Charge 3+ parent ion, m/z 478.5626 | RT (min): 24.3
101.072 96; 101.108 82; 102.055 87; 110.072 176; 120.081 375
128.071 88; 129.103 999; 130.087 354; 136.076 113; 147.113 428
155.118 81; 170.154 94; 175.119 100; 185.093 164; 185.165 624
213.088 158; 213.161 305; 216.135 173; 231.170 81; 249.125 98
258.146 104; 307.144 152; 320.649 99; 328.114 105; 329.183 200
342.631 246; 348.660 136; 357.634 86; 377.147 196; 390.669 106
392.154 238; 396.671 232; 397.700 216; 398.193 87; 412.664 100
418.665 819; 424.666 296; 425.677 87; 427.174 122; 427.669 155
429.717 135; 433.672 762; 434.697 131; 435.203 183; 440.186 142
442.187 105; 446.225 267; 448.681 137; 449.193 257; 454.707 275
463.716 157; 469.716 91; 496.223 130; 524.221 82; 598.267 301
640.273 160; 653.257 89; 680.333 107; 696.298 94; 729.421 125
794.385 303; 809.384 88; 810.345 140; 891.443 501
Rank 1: PDDSKPPVYGAC(+57.02)K
P(correct): 99%
PTMs: carbamidomethylation on C12; Formula: C62H96N16O21S; Calculated monoisotopic mass: 1432.6657 Da; Intensity explained: 33%; Cleavages seen: 8 of 12; Protein match: Fumarylacetoacetase (FAH, P16930); Protein positions: 182-194; Order not fixed by the main ion series: P1-D2, S4-K5, P7-V8, G10-A11
Peaks accounted for: 129.103 = y1-18; 891.443 = y8; 147.113 = y1; 130.087 = y1-17; 794.385 = y7; 598.267 = y5; 446.225 = y8^2; 397.700 = y7^2; 435.203 = y4; 185.093 = a2; 213.088 = b2; 307.144 = y2; 136.076 = immonium Y; 328.114 = b3; 320.649 = b6^2; 101.108 = immonium K

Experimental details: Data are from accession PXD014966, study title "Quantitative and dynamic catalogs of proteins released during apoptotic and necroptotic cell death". Organism of origin: Homo sapiens. Urea denaturation and sonication, DTT reduction, iodoacetamide alkylation, LysC/trypsin overnight digestion, C18 StageTip cleanup; label-free LC-MS/MS on Orbitrap instruments. Sample conditions: time: 7 h; method: label-free. The proteins had been digested by trypsin. The technique used to fragment the peptides was HCD.